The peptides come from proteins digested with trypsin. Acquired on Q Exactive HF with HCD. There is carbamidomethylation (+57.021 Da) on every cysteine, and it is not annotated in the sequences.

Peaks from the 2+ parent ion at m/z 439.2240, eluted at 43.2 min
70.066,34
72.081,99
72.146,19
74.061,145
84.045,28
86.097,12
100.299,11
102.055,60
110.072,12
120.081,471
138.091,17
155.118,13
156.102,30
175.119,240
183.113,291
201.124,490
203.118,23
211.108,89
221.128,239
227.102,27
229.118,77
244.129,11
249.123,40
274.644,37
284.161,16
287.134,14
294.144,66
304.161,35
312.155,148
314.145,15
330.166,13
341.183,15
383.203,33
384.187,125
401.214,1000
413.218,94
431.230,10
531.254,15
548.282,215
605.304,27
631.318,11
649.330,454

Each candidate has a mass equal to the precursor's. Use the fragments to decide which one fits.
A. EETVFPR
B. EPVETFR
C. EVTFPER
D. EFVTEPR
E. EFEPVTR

The answer is C. Matched b and y ions: 1 for A, 2 for B, 8 for C, 2 for D and 1 for E.

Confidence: 0.99
Annotation: 70.066 [immonium P]; 72.081 [immonium V]; 74.061 [immonium T]; 84.045 [immonium E-H2O]; 102.055 [a1]; 120.081 [immonium F]; 175.119 [y1]; 201.124 [a2]; 211.108 [b2-H2O]; 221.128 [internal TF-CO]; 227.102 [internal PE]; 229.118 [b2]; 249.123 [internal TF]; 274.644 [y4++]; 287.134 [y2-NH3]; 304.161 [y2]; 312.155 [b3-H2O]; 330.166 [b3]; 383.203 [y3-H2O]; 384.187 [y3-NH3]; 401.214 [y3]; 531.254 [y4-NH3]; 548.282 [y4]; 631.318 [y5-H2O]; 649.330 [y5]